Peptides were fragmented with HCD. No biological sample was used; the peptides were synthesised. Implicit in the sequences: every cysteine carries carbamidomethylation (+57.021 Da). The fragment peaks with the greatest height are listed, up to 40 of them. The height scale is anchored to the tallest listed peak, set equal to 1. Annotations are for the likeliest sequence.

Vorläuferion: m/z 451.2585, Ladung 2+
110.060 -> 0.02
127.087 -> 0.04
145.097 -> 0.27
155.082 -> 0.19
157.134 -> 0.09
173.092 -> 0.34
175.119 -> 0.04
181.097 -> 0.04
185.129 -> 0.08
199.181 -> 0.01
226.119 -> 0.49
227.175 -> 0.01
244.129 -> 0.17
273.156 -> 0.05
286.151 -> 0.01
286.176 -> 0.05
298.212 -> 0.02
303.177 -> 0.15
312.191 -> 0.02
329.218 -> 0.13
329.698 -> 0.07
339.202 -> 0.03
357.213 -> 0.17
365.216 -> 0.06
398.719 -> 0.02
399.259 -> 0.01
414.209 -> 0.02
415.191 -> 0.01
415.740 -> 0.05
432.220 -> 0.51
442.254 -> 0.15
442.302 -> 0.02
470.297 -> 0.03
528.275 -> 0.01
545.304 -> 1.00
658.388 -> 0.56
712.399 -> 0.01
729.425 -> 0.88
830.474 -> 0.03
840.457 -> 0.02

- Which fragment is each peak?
  175.119 (y(1) +R), 303.177 (y(2) +Q), 432.220 (y(3) +E), 545.304 (y(4) +I), 273.156 (y(4)^2+), 658.388 (y(5) +L), 329.698 (y(5)^2+), 729.425 (y(6) +A), 365.216 (y(6)^2+), 830.474 (y(7) +T), 415.740 (y(7)^2+), 173.092 (b(2) +AT), 244.129 (b(3) +A), 357.213 (b(4) +L), 470.297 (b(5) +I), 286.151 (y(2)-NH3), 414.209 (y(3)-H2O), 415.191 (y(3)-NH3), 528.275 (y(4)-NH3), 712.399 (y(6)-NH3), 155.082 (b(2)-H2O), 226.119 (b(3)-H2O), 339.202 (b(4)-H2O), 145.097 (a(2)), 329.218 (a(4)), 442.302 (a(5)), 442.254 (precursor-H2O^2+), 157.134 (AL-CO internal), 185.129 (AL internal), 199.181 (LI-CO internal), 227.175 (LI internal), 286.176 (TAL internal), 298.212 (ALI internal), 399.259 (TALI internal)

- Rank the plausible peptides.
  ATALIEQR
Confidence in the match: 99%

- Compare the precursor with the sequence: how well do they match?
  Error in ppm: -0.5 (calculated m/z 451.2587).

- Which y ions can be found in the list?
  y1, y2, y3, y4, y5, y6 and y7.

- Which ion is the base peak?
  That peak, m/z 545.304, is y(4): the last 4 residues (IEQR), charge 1+.